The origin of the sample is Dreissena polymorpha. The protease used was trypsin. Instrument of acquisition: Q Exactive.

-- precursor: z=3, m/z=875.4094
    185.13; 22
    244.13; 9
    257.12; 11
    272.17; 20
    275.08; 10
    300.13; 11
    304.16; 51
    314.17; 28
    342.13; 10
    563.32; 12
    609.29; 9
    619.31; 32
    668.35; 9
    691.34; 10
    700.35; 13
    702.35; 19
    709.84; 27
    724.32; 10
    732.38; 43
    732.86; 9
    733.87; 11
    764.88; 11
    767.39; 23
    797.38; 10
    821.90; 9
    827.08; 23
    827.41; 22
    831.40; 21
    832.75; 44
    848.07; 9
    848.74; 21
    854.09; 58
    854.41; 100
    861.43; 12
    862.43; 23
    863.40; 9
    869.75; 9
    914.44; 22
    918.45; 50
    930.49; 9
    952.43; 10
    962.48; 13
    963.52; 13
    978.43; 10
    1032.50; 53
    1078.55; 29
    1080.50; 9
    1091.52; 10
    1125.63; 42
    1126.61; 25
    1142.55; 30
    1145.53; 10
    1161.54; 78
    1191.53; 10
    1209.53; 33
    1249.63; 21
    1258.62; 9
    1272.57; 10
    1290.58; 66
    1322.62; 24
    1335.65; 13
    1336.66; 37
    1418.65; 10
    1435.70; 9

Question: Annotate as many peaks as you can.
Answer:
y2	304.16
y5	619.31
b6	702.35
y12²⁺	709.84
y6	732.38
b7	831.40
y7	861.43
p-NH3³⁺	869.75
b8-CH4SO	914.44
y8	918.45
b8	978.43
y9	1032.50
b9	1091.52
b10-CH4SO	1142.55
y10	1161.54
y11-H2O	1272.57
y11	1290.58
y12	1418.65

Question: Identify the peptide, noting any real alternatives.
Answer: AM(ox)REVVEM(ox)LDKEENGELSVEER
Probability: 99%

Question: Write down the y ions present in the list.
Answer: y2, y5, y6, y7, y8, y9, y10, y11 and y12.

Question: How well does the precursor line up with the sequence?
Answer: With a calculated m/z of 875.4108, the error comes to -1.6 ppm.

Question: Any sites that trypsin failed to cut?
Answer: The chain stayed uncut after R3 and K11, which makes 2.

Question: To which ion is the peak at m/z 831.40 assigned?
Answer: m/z 831.40 is due to b7, that is, the first 7 residues (AMREVVE), charge 1+.